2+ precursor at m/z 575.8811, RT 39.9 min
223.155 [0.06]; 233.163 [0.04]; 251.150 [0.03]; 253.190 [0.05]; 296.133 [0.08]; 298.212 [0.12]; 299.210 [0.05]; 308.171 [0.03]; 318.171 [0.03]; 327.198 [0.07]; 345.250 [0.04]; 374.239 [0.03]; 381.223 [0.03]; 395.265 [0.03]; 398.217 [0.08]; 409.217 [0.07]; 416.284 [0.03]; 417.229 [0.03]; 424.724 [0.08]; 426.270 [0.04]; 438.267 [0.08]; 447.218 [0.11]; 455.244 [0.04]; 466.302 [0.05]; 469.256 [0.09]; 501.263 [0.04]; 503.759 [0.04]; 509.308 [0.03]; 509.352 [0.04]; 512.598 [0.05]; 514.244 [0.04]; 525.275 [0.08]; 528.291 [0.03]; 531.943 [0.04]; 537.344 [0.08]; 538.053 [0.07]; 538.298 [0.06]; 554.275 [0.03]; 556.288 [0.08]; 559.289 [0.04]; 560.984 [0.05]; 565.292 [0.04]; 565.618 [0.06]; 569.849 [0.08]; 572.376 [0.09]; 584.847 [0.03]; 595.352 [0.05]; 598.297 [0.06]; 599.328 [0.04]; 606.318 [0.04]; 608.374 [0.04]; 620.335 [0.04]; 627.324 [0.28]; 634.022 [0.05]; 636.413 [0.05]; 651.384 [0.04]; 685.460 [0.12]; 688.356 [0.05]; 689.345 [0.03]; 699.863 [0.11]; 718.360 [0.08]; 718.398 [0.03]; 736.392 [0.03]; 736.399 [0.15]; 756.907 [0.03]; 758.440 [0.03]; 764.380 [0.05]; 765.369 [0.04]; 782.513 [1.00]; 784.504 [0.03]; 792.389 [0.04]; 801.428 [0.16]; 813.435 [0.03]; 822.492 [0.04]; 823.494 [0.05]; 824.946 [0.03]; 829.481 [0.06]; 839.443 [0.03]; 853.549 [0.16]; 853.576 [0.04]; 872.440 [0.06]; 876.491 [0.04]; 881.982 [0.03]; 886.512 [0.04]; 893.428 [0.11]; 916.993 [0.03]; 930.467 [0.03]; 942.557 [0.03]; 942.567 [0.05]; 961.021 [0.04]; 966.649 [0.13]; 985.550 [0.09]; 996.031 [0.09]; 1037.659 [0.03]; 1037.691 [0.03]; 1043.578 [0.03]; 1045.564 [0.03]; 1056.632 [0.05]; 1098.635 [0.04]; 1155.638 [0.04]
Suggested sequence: IALAPIGVAVVK, confident, 99%
PTMs: none
Mass error: -0.8 ppm
Cleavages seen: 7 of 11
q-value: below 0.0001
Protein match: Inner membrane protein YccF (CCNA_02196, A0A0H3CBF4)
Protein positions: 120-131
Taxon: Caulobacter vibrioides
Identified fragments: y8 782.513; y9 853.549; b3 298.212; y7 685.460; y6 572.376; b5 466.302; b7 636.413; y3 345.250; y4 416.284; int LAPI 395.265

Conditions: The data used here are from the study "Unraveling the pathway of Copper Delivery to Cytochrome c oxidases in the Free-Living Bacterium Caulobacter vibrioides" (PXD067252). This sample is of Caulobacter vibrioides NA1000 origin. Experimental condition: strain: NA1000; material: whole cells. Digestion of the proteins employed trypsin. MS used: timsTOF Pro.